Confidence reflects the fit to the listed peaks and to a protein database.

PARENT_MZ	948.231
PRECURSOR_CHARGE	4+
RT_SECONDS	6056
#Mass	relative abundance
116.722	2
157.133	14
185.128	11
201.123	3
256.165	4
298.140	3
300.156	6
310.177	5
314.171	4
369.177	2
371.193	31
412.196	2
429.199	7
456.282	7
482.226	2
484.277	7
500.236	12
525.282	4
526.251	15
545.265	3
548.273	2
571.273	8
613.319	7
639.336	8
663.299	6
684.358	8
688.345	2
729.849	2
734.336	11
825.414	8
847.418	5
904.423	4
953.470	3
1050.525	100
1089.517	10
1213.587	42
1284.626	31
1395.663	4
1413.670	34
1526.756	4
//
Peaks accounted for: y11 (1089.517) | y11²⁺ (545.265)
Ranking: {"AAVSSFGISGTNAHLILEEAPVPAPAEAPVEASESTGGR": "possible, 60%"}
Probable co-eluting peptide: AIADIEAYPQWISEYK [z=2] - b2 (185.128) | b3 (256.165) | y2 (310.177) | b4 (371.193) | b5 (484.277) | y4 (526.251) | b6 (613.319) | y5 (639.336) | b7 (684.358) | y6 (825.414) | b8 (847.418) | y7 (953.470) | y8 (1050.525) | y9 (1213.587) | y10 (1284.626) | y11 (1413.670) | y12 (1526.756)

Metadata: Sample: Mycobacterium tuberculosis H37Rv. Proteins were cut into peptides with trypsin. These spectra were measured on Orbitrap Eclipse.